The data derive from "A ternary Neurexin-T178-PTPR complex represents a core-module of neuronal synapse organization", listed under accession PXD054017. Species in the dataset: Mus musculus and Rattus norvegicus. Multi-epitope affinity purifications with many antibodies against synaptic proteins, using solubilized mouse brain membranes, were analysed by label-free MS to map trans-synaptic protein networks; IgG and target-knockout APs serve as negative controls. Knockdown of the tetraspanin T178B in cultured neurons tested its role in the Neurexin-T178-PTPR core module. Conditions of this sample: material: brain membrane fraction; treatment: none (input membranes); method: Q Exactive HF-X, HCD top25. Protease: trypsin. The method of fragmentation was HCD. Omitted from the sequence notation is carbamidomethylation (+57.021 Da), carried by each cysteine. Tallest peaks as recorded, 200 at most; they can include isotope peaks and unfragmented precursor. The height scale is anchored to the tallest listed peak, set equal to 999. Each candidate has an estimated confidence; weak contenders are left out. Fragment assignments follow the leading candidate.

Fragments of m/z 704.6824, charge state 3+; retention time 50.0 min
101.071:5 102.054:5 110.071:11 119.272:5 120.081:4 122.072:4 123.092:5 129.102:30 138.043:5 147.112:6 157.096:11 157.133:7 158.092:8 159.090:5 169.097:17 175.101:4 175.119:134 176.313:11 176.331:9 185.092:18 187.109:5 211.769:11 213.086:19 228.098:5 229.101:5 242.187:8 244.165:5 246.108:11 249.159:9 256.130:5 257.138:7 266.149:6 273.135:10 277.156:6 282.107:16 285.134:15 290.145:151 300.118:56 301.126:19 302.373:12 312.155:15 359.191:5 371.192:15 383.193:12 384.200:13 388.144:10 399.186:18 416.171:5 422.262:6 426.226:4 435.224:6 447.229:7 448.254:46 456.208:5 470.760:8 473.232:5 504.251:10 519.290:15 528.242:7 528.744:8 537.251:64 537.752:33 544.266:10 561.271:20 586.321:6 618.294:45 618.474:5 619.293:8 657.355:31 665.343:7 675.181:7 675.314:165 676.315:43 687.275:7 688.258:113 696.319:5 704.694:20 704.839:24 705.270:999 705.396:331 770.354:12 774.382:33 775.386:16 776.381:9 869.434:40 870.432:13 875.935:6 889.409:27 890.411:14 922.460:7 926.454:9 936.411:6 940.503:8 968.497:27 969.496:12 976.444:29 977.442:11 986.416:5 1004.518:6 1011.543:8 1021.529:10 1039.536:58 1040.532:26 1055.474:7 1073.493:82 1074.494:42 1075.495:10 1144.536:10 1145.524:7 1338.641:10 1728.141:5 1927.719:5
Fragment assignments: 175.12 is y1 +R, 447.23 is y4 +GTN, 504.25 is y5 +G, 561.27 is y6 +G, 618.29 is y7 +G, 675.31 is y8 +G, 774.38 is y9 +V, 889.41 is y10 +D, 976.44 is y11 +S, 1073.49 is y12 +P, 537.25 is y12(2+), 1144.54 is y13 +A, 242.19 is b2 +IK, 586.32 is b6, 657.36 is b7 +A, 869.43 is b9 +PN(+0.98), 435.22 is b9(2+), 968.50 is b10 +V, 1039.54 is b11 +A, 1338.64 is b14 +PSD, 158.09 is y1-NH3, 1055.47 is y12-H2O, 528.24 is y12-H2O(2+), 528.74 is y12-NH3(2+), 1021.53 is b11-H2O, 940.50 is a10, 1011.54 is a11, 129.10 is internal VG-CO, 157.10 is internal VG, 169.10 is internal AP, 185.09 is internal PS, 213.09 is internal PN(+0.98), 256.13 is internal APS, 282.11 is internal PSD-H2O, 300.12 is internal PSD, 312.16 is internal PN(+0.98)V, 383.19 is internal APN(+0.98)V, 399.19 is internal PSDV, 456.21 is internal PSDVG, 301.13 is internal PSD+i, 537.75 is y12(2+)+i, 619.29 is y7+i, 676.32 is y8+i, 775.39 is y9+i, 776.38 is y9+2i, 870.43 is b9+i, 890.41 is y10+i, 969.50 is b10+i, 977.44 is y11+i, 1040.53 is b11+i, 1074.49 is y12+i, 1075.50 is y12+2i, 1145.52 is y13+i
ID: IKTDGAAPN(+0.98)VAPSDVGGGGGTNR - 98%
Precursor error: +0.5 ppm | Share of listed intensity explained: 40%